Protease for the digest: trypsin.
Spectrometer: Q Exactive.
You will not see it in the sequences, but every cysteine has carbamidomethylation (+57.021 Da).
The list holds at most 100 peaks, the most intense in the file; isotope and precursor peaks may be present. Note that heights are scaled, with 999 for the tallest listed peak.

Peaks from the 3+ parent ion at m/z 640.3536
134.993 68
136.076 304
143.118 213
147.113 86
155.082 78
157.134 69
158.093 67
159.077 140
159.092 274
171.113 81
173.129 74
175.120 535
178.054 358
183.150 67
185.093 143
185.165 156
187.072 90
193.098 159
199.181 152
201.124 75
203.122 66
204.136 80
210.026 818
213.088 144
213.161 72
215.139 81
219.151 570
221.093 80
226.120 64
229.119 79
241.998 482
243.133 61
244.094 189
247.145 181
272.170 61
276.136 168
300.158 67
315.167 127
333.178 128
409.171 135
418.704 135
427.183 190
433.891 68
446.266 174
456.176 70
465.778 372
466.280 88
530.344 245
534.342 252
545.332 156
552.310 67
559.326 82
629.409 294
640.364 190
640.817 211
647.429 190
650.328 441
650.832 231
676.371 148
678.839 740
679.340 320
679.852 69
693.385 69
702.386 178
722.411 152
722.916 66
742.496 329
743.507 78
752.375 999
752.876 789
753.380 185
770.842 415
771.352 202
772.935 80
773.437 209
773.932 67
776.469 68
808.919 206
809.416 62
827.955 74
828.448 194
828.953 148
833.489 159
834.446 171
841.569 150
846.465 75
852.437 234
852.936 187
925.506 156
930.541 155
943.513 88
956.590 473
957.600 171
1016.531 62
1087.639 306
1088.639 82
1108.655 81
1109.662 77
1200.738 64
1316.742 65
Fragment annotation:
219.15 → a2
175.12 → y1
956.59 → y8
742.50 → y6
1087.64 → y9
629.41 → y5
530.34 → y4
828.45 → y15-NH3++
244.09 → internal GAD
247.15 → b2
957.60 → y8 13C
722.41 → y13++
841.57 → y7
828.95 → y15-NH3++ 13C
1088.64 → y9 13C
772.94 → y14++
827.96 → y15-H2O++
158.09 → y1-NH3
300.16 → internal ADL
722.92 → y13++ 13C
1200.74 → y10
Likeliest peptide: VFQTGADLMDVLVNLKR, almost certain, 99%
Mods: none
Formula: C85H143N23O25S
Calculated mass: 1918.0346 Da
Mass error: +2.3 ppm
Intensity explained: 23%
Backbone bonds with an ion: 11 of 16
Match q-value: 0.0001
Precursor neutral mass: 1918.039 Da
Stretches of unproven order: V1-F2, G5-D7, N14-K16